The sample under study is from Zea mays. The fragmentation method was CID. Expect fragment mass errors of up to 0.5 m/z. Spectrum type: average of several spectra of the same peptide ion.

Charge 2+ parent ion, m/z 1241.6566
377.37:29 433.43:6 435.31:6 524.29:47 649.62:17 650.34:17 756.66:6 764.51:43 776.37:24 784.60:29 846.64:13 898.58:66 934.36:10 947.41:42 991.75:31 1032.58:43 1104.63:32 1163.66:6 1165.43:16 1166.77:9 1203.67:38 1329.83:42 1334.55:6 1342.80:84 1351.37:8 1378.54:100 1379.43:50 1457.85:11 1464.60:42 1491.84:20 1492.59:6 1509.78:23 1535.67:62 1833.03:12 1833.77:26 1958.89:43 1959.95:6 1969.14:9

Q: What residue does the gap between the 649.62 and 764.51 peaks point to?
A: Measured gap 114.89 versus residue mass 115.03: a match to aspartate (D).

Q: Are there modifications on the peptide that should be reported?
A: Modified: yes (a TMT 6/10/11-plex tag on the N-terminus and a TMT 6/10/11-plex tag on K18).

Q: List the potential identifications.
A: (+229.16)-FFPYYAFNVLGGLDSEGK(+229.16), probability 99%

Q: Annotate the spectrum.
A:
b1	377.37
y2	433.43
b2	524.29
y4	649.62
y11-18^2	650.34
a4	756.66
y5	764.51
b4	784.60
y7	934.36
b5	947.41
y8	991.75
y9	1104.63
b7	1165.43
y10	1203.67
b9	1378.54
b9 isotope	1379.43
y12	1464.60
b10	1491.84
y13	1535.67
b14	1833.77
y16	1958.89
y16 isotope	1959.95